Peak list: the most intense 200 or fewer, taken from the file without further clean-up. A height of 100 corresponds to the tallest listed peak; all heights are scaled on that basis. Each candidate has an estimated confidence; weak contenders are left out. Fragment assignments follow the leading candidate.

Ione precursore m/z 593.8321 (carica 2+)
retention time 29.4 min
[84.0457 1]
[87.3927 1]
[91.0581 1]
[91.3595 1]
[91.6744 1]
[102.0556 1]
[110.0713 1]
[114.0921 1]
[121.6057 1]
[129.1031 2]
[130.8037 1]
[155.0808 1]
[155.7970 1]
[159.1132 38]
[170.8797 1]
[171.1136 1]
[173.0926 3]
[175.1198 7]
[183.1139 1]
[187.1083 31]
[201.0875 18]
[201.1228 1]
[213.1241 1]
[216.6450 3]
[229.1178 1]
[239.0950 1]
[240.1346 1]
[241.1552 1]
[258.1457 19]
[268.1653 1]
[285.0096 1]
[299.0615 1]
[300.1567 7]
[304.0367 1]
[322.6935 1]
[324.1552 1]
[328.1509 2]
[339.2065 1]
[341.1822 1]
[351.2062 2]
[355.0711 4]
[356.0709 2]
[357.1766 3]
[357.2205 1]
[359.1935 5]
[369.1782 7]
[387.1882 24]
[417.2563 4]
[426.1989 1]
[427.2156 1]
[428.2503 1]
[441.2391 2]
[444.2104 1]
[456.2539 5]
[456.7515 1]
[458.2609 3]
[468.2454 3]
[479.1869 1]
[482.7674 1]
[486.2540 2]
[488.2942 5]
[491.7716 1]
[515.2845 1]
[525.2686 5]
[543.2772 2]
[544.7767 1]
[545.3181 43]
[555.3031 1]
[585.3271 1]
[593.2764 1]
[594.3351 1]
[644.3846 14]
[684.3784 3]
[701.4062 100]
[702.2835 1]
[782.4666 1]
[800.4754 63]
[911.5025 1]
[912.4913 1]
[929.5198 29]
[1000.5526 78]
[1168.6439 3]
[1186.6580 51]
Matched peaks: 175.1198 = y1+ +R; 417.2563 = y4+ +GGK; 488.2942 = y5+ +A; 545.3181 = y6+ +G; 644.3846 = y7+ +V; 322.6935 = y7++; 701.4062 = y8+ +G; 351.2062 = y8++; 800.4754 = y9+ +V; 929.5198 = y10+ +E; 1000.5526 = y11+ +A; 187.1083 = b2+ +SV; 258.1457 = b3+ +A; 387.1882 = b4+ +E; 486.2540 = b5+ +V; 543.2772 = b6+ +G; 684.3784 = y8-NH3+; 911.5025 = y10-H2O+; 912.4913 = y10-NH3+; 456.2539 = y10-H2O++; 491.7716 = y11-H2O++; 240.1346 = b3-H2O+; 369.1782 = b4-H2O+; 468.2454 = b5-H2O+; 525.2686 = b6-H2O+; 159.1132 = a2+; 359.1935 = a4+; 458.2609 = a5+; 515.2845 = a6+; 1186.6580 = precursor+; 171.1136 = internal VA; 173.0926 = internal AE-CO; 201.0875 = internal AE; 201.1228 = internal EV-CO; 229.1178 = internal EV; 300.1567 = internal VAE; 357.1766 = internal AEVG; 84.0457 = immonium E-H2O; 102.0556 = immonium E; 456.7515 = y10-H2O++ iso1
Proposed peptide: SVAEVGVGAGGKR
Confidence in the match: 99%
Formula: C49H87N17O17
Precursor error: +2.6 ppm
Explained intensity: 93%
Bonds covered: 9 of 12
From protein: Probable E3 ubiquitin-protein ligase IRF2BPL (IRF2BPL, Q9H1B7)
Taxon: Homo sapiens
Measured neutral mass: 1185.650 Da
Stretches of unproven order: S1-V2, G10-K12

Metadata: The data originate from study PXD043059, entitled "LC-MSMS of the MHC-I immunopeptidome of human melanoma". Organism of origin: Homo sapiens. Sample conditions: extract: MHC class I immunoprecipitated peptides. The peptides were measured without protease digestion. Mass spectrometer: orbitrap.